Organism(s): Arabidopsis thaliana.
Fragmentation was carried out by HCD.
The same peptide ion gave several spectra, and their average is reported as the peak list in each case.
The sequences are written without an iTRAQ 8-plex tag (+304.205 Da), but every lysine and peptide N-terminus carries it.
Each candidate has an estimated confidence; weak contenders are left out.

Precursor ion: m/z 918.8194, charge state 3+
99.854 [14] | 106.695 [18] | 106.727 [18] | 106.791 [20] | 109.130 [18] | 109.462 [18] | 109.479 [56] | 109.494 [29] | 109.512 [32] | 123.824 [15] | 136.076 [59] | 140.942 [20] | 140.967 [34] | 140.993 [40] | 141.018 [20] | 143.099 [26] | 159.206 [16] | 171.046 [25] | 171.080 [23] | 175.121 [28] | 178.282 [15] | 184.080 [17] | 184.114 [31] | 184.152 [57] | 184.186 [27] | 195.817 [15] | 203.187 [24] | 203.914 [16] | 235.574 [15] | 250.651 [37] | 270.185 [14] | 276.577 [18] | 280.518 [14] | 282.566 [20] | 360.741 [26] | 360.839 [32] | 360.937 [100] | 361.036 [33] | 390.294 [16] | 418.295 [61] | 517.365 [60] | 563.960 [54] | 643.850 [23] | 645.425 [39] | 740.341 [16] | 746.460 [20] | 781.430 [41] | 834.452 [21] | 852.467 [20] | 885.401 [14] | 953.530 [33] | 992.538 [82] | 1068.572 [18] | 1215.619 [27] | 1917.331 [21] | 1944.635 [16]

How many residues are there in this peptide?
22 amino acid residues.

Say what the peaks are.
- 992.538: b6
- 418.295: b1
- 517.365: b2
- 136.076: imm(Y)
- 781.430: y7
- 645.425: b3
- 953.530: y9
- 175.121: y1
- 1215.619: y11
- 834.452: y8-18
- 746.460: b4
- 852.467: y8
- 390.294: a1

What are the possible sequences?
#1 LVQTMDYATIVFDTAPTGHTLR - high